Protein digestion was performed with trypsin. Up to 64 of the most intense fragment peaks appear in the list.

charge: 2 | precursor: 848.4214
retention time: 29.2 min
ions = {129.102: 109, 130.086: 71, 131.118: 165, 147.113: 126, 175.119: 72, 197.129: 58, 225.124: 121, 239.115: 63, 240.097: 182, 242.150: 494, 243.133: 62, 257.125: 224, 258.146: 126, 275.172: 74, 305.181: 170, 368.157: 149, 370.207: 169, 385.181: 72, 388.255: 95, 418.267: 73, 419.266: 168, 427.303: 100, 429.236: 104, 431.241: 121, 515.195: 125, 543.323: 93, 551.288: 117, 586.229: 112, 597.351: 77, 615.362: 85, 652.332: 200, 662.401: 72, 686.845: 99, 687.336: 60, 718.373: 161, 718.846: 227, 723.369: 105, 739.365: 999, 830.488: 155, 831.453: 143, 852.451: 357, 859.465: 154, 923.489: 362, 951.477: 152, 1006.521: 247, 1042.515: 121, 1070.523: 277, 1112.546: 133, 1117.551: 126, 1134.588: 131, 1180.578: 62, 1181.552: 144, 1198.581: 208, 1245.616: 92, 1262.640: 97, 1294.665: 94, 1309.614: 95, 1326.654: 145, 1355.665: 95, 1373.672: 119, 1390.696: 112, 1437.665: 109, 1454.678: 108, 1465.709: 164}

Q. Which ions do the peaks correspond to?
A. 147.113 y1 +K | 275.172 y2 +Q | 388.255 y3 +L | 551.288 y4 +M(+31.99) | 652.332 y5 +T | 739.365 y6 +S | 852.451 y7 +I | 923.489 y8 +A | 1070.523 y9 +M(+15.99) | 1198.581 y10 +Q | 242.150 b2 +LQ | 370.207 b3 +Q | 129.102 y1-H2O | 130.086 y1-NH3 | 258.146 y2-NH3 | 1006.521 y9-CH4SO | 1134.588 y10-CH4SO | 1180.578 y10-H2O | 1181.552 y10-NH3 | 1262.640 y11-CH4SO | 1309.614 y11-NH3 | 1390.696 y12-CH4SO | 1437.665 y12-NH3 | 718.846 y12-H2O++ | 225.124 b2-NH3 | 257.125 internal-QQ | 385.181 internal-QQQ

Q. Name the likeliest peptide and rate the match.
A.
* LQQQQM(+15.99)AISTM(+31.99)LQK (prob. 0.90)

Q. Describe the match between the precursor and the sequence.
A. The error is -2.9 ppm, given a calculated m/z of 848.4238.

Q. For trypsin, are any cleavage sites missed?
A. Count: 0.

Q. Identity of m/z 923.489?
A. At m/z 923.489: y8, corresponding to the last 8 residues (AISTMLQK), charge 1+.

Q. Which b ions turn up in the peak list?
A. b2 and b3.